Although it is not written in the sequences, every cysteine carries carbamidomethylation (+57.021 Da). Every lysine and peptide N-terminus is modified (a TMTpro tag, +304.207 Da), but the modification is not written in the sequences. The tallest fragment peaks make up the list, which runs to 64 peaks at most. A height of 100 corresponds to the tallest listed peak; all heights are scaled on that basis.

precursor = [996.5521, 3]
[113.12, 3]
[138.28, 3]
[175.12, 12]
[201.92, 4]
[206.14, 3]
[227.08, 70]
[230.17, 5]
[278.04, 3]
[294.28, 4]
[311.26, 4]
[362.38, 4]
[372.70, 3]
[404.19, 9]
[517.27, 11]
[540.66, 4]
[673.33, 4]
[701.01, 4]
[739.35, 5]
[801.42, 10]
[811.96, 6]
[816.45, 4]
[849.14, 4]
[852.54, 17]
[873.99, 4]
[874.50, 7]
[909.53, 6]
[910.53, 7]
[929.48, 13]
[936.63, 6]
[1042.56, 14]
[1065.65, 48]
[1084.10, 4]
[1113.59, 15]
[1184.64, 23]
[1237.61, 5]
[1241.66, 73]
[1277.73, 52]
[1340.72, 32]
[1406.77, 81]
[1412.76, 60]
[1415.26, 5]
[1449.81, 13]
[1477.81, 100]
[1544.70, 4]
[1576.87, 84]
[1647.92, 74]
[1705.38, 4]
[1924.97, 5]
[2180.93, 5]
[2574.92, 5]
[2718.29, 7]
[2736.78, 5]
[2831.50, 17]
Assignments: y1+ 175.12, y4+ 404.19, y5+ 517.27, y7++ 372.70, y8+ 801.42, y9+ 929.48, y10+ 1042.56, y11+ 1113.59, y12+ 1184.64, y13+ 1241.66, y14+ 1340.72, b2+ 852.54, b4+ 1065.65, b6+ 1277.73, b7+ 1406.77, b8+ 1477.81, b9+ 1576.87, b10+ 1647.92, b11++ 873.99, a8+ 1449.81
Interpretation: KDVNPDEAVAVGAAIQGQVLGGDR [almost certain, 99%]
Modified residues: only the fixed ones | Formula: C116[13C]14H217N33[15N]4O42 | Theoretical neutral mass: 2986.6333 Da | Error: +0.4 ppm | Intensity explained: 71% | Bond coverage: 17 of 23 | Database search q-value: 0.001 | Order not shown by the fragments: K1-D2, V3-N4, P5-D6, Q18-V19, G21-D23

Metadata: The peptides result from digestion with trypsin. Note that the instrument was Orbitrap Exploris 480. Peaks come from MaxQuant's processed lists, in which most multiply charged fragments are given as 1+.